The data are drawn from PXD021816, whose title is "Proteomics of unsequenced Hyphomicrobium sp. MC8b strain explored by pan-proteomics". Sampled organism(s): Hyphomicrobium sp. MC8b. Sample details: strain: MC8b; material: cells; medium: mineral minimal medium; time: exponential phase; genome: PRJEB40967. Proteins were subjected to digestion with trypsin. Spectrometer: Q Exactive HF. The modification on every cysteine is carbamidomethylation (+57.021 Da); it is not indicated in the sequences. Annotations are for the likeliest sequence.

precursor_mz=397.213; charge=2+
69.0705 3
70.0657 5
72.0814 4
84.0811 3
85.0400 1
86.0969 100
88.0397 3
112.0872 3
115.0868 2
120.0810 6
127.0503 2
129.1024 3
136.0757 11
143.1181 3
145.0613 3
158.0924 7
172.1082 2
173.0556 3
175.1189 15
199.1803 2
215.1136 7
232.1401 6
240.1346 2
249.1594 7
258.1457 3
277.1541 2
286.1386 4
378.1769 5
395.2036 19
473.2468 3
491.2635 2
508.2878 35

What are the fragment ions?
175.1189 y1 +R; 232.1401 y2 +G; 395.2036 y3 +Y; 508.2878 y4 +L; 173.0556 b2 +DG; 286.1386 b3 +I; 158.0924 y1-NH3; 215.1136 y2-NH3; 378.1769 y3-NH3; 491.2635 y4-NH3; 88.0397 a1; 145.0613 a2; 258.1457 a3; 249.1594 internal-LY-CO; 277.1541 internal-LY; 86.0969 immonium L/I; 112.0872 immonium R-NH3; 136.0757 immonium Y

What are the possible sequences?
DGILYGR (confidence 0.99)